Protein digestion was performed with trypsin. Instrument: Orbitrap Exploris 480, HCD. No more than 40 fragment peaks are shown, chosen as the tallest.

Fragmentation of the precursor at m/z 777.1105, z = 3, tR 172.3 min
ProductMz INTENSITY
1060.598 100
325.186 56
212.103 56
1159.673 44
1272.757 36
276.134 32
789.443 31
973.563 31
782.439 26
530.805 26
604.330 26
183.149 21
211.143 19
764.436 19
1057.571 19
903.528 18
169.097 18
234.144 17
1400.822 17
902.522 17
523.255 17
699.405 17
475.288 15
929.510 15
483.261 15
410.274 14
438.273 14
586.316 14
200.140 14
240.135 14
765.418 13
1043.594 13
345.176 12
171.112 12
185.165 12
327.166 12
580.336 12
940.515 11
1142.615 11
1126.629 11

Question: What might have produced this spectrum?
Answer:
* LPNISASVFQLVSAIK[+57.0215]ELQSK - fairly high

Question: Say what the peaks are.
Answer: {"183.149": "a2+", "211.143": "b2+", "212.103": "int. PN", "234.144": "y2+", "276.134": "int. FQ", "325.186": "b3+", "345.176": "y3-NH3+", "410.274": "a4+", "438.273": "b4+", "475.288": "y4+", "530.805": "y9++", "580.336": "y10++", "586.316": "y5-H2O+", "604.330": "y5+", "764.436": "b8-H2O+", "765.418": "b8-NH3+", "782.439": "b8+", "789.443": "y6+", "902.522": "y7+", "903.528": "y7+ isotope", "929.510": "b9+", "973.563": "y8+", "1043.594": "y9-NH3+", "1057.571": "b10+", "1060.598": "y9+", "1159.673": "y10+", "1272.757": "y11+", "1400.822": "y12+"}